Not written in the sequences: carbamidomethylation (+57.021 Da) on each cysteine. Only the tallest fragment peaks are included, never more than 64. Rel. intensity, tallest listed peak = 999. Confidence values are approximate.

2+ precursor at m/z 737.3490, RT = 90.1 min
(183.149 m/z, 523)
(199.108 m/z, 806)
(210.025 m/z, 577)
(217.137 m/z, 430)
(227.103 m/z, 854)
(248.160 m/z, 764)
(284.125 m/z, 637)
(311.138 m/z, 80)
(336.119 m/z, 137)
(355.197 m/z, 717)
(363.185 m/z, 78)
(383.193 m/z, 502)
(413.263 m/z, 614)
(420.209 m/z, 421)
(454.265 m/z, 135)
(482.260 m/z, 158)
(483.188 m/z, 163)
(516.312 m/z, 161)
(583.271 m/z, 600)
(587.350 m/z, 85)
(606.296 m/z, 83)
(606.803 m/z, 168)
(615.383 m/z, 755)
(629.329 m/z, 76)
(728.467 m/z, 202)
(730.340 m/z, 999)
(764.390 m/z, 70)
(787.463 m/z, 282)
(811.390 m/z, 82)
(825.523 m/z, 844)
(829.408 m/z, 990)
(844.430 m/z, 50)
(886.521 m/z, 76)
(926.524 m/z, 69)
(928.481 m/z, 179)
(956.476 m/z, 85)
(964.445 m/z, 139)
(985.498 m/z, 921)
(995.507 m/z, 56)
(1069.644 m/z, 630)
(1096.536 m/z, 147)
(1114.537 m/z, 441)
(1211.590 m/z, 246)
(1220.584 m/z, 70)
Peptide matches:
1. FDPEGVVFYGDTK (confidence 0.99)
Chemical formula: C69H96N14O22
Monoisotopic mass: 1472.6824 Da
Precursor mass error: +0.7 ppm
Cleavages seen: 10 of 12
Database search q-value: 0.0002
Protein match: Sex hormone-binding globulin (shbg, A0A1S3N6W1)
Taxon: Salmo salar
Observed mass: 1472.683 Da
Specificity: one end was not made by the enzyme
Annotated peaks:
(183.149 m/z, 523) <unknown>
(199.108 m/z, 806) <unknown>
(210.025 m/z, 577) <unknown>
(217.137 m/z, 430) <unknown>
(227.103 m/z, 854) <unknown>
(248.160 m/z, 764) <y2>
(284.125 m/z, 637) <internal-PEG>
(311.138 m/z, 80) <unknown>
(336.119 m/z, 137) <internal-YGD>
(355.197 m/z, 717) <unknown>
(363.185 m/z, 78) <y3>
(383.193 m/z, 502) <internal-PEGV>
(413.263 m/z, 614) <unknown>
(420.209 m/z, 421) <y4>
(454.265 m/z, 135) <unknown>
(482.260 m/z, 158) <internal-PEGVV>
(483.188 m/z, 163) <internal-FYGD>
(516.312 m/z, 161) <unknown>
(583.271 m/z, 600) <y5>
(587.350 m/z, 85) <unknown>
(606.296 m/z, 83) <y11^2>
(606.803 m/z, 168) <unknown>
(615.383 m/z, 755) <unknown>
(629.329 m/z, 76) <internal-PEGVVF>
(728.467 m/z, 202) <unknown>
(730.340 m/z, 999) <y6>
(764.390 m/z, 70) <unknown>
(787.463 m/z, 282) <unknown>
(811.390 m/z, 82) <y7-H2O>
(825.523 m/z, 844) <unknown>
(829.408 m/z, 990) <y7>
(844.430 m/z, 50) <unknown>
(886.521 m/z, 76) <unknown>
(926.524 m/z, 69) <unknown>
(928.481 m/z, 179) <y8>
(956.476 m/z, 85) <unknown>
(964.445 m/z, 139) <unknown>
(985.498 m/z, 921) <y9>
(995.507 m/z, 56) <unknown>
(1069.644 m/z, 630) <unknown>
(1096.536 m/z, 147) <y10-H2O>
(1114.537 m/z, 441) <y10>
(1211.590 m/z, 246) <y11>
(1220.584 m/z, 70) <unknown>

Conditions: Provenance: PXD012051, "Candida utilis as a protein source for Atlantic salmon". Taxon: Salmo salar. Conditions of this sample: material: blood plasma. Digestion was done with trypsin. MS used: Q Exactive.